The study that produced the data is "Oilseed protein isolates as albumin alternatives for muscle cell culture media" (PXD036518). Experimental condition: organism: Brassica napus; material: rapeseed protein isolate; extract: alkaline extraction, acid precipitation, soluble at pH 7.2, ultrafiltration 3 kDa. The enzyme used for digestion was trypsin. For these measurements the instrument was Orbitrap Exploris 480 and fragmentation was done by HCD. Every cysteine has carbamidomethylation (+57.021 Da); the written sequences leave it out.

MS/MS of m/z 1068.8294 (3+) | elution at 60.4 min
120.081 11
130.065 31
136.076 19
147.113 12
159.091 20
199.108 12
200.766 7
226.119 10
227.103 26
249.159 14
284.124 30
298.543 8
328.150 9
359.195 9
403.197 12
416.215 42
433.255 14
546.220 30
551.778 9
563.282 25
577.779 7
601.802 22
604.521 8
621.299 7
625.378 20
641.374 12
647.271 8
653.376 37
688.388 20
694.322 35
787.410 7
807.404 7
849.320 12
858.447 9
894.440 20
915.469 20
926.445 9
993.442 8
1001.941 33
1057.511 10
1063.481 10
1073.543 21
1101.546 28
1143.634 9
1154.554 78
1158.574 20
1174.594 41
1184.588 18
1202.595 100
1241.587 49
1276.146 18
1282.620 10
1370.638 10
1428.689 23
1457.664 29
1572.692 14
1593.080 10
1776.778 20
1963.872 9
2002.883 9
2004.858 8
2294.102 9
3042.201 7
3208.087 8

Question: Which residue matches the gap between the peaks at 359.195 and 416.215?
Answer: The step is 57.020; glycine (G) has residue mass 57.021 and matches it.

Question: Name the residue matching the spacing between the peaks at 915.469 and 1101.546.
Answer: The distance between the peaks is 186.077, which fits the residue mass of tryptophan (W), 186.079.

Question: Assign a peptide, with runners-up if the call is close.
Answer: YLRPQEAGWTPEGFDSESPYSIMFGPDK
Confidence in the match: 99%

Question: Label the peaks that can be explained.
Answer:
y1	147.113
y3	359.195
y4	416.215
y5	563.282
y6	694.322
y7	807.404
y8	894.440
y9	1057.511
y10	1154.554
y10(2+)	577.779
y11	1241.587
y11(2+)	621.299
y12	1370.638
y13	1457.664
y14	1572.692
y16	1776.778
y18	2002.883
y18(2+)	1001.941
b3	433.255
b6	787.410
b7	858.447
b8	915.469
b9	1101.546
b10	1202.595
b10(2+)	601.802
b12	1428.689
b17	1963.872
b10-18	1184.588
b11-17	1282.620
a2	249.159
a10	1174.594
int. TP	199.108
int. PQ	226.119
int. PE	227.103
int. PEG	284.124
int. TPE	328.150
int. PEGFD	546.220
imm. F	120.081
imm. Y	136.076
imm. W	159.091

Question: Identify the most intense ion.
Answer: The peak at m/z 1202.595 is b10: the first 10 residues (YLRPQEAGWT), charge 1+.